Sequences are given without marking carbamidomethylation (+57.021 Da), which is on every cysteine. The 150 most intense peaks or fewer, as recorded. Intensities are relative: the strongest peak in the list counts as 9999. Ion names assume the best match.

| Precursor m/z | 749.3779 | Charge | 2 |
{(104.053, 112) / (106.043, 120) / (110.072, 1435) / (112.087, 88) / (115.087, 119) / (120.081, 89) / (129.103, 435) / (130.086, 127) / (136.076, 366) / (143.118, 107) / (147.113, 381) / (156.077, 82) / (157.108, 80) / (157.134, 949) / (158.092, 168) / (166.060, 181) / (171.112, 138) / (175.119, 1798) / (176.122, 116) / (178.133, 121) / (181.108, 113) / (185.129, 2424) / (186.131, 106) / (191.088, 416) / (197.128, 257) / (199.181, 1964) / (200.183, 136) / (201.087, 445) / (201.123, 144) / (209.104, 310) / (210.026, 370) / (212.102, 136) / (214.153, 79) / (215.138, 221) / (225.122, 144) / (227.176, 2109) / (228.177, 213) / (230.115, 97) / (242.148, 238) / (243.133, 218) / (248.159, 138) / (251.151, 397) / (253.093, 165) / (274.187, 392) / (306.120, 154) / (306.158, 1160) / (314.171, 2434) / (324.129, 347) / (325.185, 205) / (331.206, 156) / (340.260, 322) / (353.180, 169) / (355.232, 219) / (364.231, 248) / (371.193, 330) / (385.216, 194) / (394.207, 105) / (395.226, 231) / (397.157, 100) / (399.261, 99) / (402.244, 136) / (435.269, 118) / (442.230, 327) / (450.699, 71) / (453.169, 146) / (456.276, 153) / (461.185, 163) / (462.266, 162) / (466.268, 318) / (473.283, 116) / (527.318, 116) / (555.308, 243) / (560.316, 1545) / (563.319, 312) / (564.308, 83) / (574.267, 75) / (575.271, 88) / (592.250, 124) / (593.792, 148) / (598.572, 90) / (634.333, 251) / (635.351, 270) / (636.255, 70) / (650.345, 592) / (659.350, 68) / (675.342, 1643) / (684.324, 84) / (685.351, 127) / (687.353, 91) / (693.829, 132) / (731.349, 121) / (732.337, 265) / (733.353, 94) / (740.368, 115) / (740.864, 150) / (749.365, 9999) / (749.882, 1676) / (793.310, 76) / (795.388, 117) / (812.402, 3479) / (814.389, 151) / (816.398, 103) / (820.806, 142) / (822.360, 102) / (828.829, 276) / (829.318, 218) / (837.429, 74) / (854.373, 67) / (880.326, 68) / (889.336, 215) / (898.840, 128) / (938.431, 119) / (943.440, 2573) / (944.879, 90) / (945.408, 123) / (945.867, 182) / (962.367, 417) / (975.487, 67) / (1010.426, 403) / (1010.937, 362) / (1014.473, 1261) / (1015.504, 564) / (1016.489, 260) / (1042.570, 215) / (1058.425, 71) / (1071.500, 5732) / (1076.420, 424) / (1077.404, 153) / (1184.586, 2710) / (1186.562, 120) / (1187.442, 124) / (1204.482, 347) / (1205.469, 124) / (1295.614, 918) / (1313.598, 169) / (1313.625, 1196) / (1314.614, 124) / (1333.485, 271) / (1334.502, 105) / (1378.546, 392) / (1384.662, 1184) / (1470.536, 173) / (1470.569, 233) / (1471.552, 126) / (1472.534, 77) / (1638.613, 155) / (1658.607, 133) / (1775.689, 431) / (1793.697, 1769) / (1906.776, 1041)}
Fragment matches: 175.119 is y1, 274.187 is y2, 331.206 is y3, 402.244 is y4, 473.283 is y5, 560.316 is y6, 675.342 is y7, 812.402 is y8, 943.440 is y9, 1014.473 is y10, 1071.500 is y11, 1184.586 is y12, 1313.625 is y13, 1384.662 is y14, 185.129 is b2, 314.171 is b3, 555.308 is b6, 938.431 is b9, 157.108 is y1-H2O, 158.092 is y1-NH3, 385.216 is y4-NH3, 1295.614 is y13-H2O, 684.324 is y14-NH3++, 466.268 is b5-H2O, 575.271 is b12-H2O++, 157.134 is a2, 527.318 is a6, 740.368 is precursor-H2O++, 740.864 is precursor-NH3++, 143.118 is int(LG-CO), 171.112 is int(LG), 201.087 is int(AE), 212.102 is int(SAA-H2O), 215.138 is int(EL-CO), 225.122 is int(EL-H2O), 230.115 is int(SAA), 242.148 is int(LGA), 243.133 is int(EL), 253.093 is int(HD), 371.193 is int(AELG), 104.053 is imm M, 110.072 is imm H, 112.087 is imm R-NH3, 176.122 is y1 M+1, 186.131 is b2 M+1
Candidate: LAELGAMHDSAAGVR (confident)
Modified residues: none | Formula: C62H104N20O21S | Precursor error: +0.5 ppm | Explained intensity: 48% | Backbone bonds with an ion: 14 of 14 | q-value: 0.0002 | Protein match: Dihydroorotase (pyrC, A0ABY3ZA97) | Protein positions: 132-146 | Precursor neutral mass: 1496.741 Da

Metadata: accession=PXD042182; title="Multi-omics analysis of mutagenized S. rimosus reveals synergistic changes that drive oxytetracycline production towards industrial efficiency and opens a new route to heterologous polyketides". Sample from Streptomyces rimosus subsp. rimosus. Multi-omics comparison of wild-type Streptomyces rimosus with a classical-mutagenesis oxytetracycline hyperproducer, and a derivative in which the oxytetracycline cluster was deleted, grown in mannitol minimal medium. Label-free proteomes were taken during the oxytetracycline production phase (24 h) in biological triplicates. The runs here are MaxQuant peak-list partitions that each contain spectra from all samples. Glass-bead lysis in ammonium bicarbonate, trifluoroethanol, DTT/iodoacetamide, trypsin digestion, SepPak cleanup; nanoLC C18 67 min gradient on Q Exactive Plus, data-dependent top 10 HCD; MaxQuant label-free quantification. Sample conditions: material: cells. The peptides result from digestion with trypsin. Note that fragments of known charge are reported as if singly charged.